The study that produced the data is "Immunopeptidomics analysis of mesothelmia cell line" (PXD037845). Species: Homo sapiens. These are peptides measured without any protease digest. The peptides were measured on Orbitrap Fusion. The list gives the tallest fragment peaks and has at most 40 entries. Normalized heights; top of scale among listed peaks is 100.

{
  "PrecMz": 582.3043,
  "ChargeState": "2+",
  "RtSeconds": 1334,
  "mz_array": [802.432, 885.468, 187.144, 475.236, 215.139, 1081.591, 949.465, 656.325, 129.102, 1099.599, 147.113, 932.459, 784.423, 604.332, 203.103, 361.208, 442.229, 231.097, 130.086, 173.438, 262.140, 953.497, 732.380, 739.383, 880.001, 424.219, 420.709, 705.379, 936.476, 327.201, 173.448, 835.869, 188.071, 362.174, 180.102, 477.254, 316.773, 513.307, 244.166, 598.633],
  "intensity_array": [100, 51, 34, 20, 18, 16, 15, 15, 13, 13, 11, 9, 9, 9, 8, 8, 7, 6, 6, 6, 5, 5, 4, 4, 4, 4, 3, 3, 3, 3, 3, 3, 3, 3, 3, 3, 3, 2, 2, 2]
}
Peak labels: 147.113 is y1 +K, 262.140 is y2 +D, 361.208 is y3 +V, 604.332 is y5 +KD, 705.379 is y6 +T, 802.432 is y7 +P, 949.465 is y8 +M(ox), 475.236 is y8++, 215.139 is b2 +TL, 362.174 is b3 +M(ox), 129.102 is y1-H2O, 130.086 is y1-NH3, 784.423 is y7-H2O, 885.468 is y8-CH4SO, 953.497 is b9-CH4SO, 187.144 is a2, 327.201 is int(PTK), 442.229 is int(PTKD), 656.325 is int(PTKDVD)
Leading candidate: TLM(ox)PTKDVDK
Confidence: almost certain, 99%
Formula: C49H86N12O18S; Intensity explained: 76%; Protein: Tuberin (TSC2, P49815); Protein positions: 1623-1632; Measured neutral mass: 1162.594 Da; Residues the ladder does not order: T1-L2, K6-D7